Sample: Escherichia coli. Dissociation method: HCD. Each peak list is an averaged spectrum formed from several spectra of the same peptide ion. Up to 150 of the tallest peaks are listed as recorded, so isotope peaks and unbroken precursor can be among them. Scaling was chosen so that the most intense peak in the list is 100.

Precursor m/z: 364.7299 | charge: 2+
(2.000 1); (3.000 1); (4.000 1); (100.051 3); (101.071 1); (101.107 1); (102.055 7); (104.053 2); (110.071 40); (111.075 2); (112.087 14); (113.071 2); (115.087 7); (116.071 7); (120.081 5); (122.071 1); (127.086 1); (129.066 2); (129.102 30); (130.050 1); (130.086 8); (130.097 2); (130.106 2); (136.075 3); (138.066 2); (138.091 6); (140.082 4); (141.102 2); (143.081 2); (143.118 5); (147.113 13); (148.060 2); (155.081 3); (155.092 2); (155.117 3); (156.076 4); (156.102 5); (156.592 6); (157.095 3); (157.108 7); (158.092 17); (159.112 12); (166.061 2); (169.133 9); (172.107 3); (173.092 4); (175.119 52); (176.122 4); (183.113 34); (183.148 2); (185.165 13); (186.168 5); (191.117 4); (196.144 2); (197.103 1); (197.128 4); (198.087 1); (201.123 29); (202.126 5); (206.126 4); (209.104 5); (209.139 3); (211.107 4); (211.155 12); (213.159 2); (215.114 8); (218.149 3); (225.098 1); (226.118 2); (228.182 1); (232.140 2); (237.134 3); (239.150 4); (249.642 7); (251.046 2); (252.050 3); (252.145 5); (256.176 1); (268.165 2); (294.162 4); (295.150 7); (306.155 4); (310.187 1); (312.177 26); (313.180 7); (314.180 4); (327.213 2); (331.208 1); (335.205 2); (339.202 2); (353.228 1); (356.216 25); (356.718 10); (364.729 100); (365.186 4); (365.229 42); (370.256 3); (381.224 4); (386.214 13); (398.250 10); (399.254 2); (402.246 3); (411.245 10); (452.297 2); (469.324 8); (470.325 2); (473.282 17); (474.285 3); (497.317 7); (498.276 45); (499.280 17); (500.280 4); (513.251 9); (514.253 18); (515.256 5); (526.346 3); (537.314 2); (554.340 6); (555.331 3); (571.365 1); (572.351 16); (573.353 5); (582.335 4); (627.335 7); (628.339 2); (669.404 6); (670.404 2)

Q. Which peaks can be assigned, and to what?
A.
  175.119 y1 +R
  232.140 y2 +G
  331.208 y3 +V
  402.246 y4 +A
  473.282 y5 +A
  572.351 y6 +V
  256.176 b2 +RV
  327.213 b3 +A
  398.250 b4 +A
  497.317 b5 +V
  554.340 b6 +G
  157.108 y1-H2O
  158.092 y1-NH3
  215.114 y2-NH3
  239.150 b2-NH3
  310.187 b3-NH3
  381.224 b4-NH3
  191.117 b4-NH3(2+)
  537.314 b6-NH3
  228.182 a2
  370.256 a4
  469.324 a5
  526.346 a6
  356.216 parent-NH3(2+)
  364.729 parent(2+)
  112.087 imm R-NH3
  176.122 y1+i
  356.718 parent-NH3(2+)+i
  365.229 parent(2+)+i
  399.254 b4+i
  470.325 a5+i
  474.285 y5+i
  573.353 y6+i

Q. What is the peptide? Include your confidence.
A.
* RVAAVGR (prob. 99%)

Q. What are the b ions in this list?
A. b2, b3, b4, b5 and b6.

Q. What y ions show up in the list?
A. y1, y2, y3, y4, y5 and y6.

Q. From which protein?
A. Biopolymer transport protein ExbB (exbB, P0ABU7), residues 118 to 124.